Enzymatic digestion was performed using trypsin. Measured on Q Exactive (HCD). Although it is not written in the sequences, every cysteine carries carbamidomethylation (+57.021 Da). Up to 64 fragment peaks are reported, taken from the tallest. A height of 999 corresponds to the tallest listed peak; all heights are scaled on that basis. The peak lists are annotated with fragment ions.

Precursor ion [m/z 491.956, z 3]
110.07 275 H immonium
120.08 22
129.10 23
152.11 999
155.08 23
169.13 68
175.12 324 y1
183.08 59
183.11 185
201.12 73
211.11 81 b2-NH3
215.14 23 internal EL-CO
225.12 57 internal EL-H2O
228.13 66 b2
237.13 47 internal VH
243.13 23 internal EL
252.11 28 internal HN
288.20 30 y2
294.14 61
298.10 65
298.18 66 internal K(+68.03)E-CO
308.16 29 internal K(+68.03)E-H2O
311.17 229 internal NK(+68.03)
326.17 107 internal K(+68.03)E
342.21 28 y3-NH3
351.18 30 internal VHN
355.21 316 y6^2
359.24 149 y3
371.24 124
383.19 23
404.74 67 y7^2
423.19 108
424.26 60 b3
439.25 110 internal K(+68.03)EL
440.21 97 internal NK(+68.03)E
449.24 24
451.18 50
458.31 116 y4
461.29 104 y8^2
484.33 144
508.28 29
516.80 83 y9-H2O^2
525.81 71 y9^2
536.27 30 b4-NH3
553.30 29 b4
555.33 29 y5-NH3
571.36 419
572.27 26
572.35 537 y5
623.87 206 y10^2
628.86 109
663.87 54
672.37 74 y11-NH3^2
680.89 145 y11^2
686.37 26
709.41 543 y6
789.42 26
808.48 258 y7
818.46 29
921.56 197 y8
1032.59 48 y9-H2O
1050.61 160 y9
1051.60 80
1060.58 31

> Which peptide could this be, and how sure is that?
1. LNK(+68.03)ELVHNVALR, probability 99%

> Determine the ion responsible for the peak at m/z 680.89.
The ion observed at m/z 680.89 is y11^2. It represents the last 11 residues (NKELVHNVALR), charge 2+.

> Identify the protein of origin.
Large ribosomal subunit assembly factor BipA (bipA, P0A3B3), residues 335 to 346.

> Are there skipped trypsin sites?
No, none.